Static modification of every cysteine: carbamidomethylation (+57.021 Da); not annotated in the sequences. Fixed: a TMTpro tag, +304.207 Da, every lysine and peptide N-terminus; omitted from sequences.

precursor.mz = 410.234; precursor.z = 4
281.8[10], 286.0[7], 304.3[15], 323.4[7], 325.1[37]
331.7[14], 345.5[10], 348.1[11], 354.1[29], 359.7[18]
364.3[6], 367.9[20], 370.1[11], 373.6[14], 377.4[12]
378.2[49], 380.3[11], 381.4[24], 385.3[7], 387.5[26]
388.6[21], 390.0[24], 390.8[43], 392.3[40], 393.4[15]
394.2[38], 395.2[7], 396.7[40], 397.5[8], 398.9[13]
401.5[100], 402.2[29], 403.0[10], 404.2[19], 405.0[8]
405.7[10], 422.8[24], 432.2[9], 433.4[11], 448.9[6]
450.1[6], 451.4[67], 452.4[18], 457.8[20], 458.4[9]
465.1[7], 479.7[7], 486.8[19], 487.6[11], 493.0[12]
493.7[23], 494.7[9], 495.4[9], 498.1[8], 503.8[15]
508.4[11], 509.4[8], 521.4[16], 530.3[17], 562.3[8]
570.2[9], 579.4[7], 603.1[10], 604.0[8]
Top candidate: QHHHQSQK, probability 0.98
PTMs: only the fixed ones
Chemical formula: C58[13C]14H114N20[15N]4O19
Calculated mass: 1636.9043 Da
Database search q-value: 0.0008
From protein: Sodium-driven chloride bicarbonate exchanger (Slc4a10, Q80ZA5)
Protein positions: 220-227
Organism: Rattus norvegicus
Interpreted peaks:
325.1,b5+++
422.8,b4++
433.4,b1+ or y1-H2O+
451.4,y1+
452.4,y1+ isotope
486.8,b5++
530.3,b6++
570.2,b2+
579.4,y2+

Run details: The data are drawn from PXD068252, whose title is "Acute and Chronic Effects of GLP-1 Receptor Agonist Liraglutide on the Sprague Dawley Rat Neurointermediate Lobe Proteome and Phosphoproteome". Biological source: Rattus norvegicus. Sample details: material: neurointermediate lobe of pituitary; strain: Sprague Dawley; fraction: 10. The peptides result from digestion with trypsin. How were the spectra acquired? On Orbitrap Fusion Lumos, using CID. The fragment scans are low resolution (about ±0.5 m/z).